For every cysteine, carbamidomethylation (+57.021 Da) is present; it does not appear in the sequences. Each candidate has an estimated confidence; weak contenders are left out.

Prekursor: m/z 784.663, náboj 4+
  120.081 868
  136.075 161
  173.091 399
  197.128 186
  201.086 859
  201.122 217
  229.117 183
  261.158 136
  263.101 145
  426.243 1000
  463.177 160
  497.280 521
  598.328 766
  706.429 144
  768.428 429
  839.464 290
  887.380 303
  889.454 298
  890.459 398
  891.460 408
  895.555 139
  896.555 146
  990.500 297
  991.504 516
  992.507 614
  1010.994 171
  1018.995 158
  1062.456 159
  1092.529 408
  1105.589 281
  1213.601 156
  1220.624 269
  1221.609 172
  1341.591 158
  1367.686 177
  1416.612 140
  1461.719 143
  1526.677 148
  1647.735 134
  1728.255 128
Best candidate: AAEYLLEHNQGDNAKPVVSFIAGITAPPGR (confidence 90%)
Calculated mass: 3134.6149 Da
Measured neutral mass: 3134.623 Da
Marked peaks:
  120.081 868 <imm(F)>
  136.075 161 <imm(Y)>
  173.091 399 <n/a>
  197.128 186 <n/a>
  201.086 859 <n/a>
  201.122 217 <n/a>
  229.117 183 <n/a>
  261.158 136 <n/a>
  263.101 145 <n/a>
  426.243 1000 <y4>
  463.177 160 <n/a>
  497.280 521 <y5>
  598.328 766 <y6>
  706.429 144 <n/a>
  768.428 429 <y8>
  839.464 290 <y9>
  887.380 303 <n/a>
  889.454 298 <n/a>
  890.459 398 <n/a>
  891.460 408 <n/a>
  895.555 139 <n/a>
  896.555 146 <n/a>
  990.500 297 <n/a>
  991.504 516 <n/a>
  992.507 614 <n/a>
  1010.994 171 <n/a>
  1018.995 158 <b19++>
  1062.456 159 <n/a>
  1092.529 408 <b20++>
  1105.589 281 <n/a>
  1213.601 156 <n/a>
  1220.624 269 <n/a>
  1221.609 172 <n/a>
  1341.591 158 <b12>
  1367.686 177 <n/a>
  1416.612 140 <n/a>
  1461.719 143 <n/a>
  1526.677 148 <b14>
  1647.735 134 <n/a>
  1728.255 128 <n/a>

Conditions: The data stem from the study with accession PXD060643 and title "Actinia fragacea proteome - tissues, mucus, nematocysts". Organism: Actinia fragacea. Sample details: extract: SDT buffer protein extract, trypsin digest. Protein digestion was performed with trypsin. Instrument: Q Exactive HF.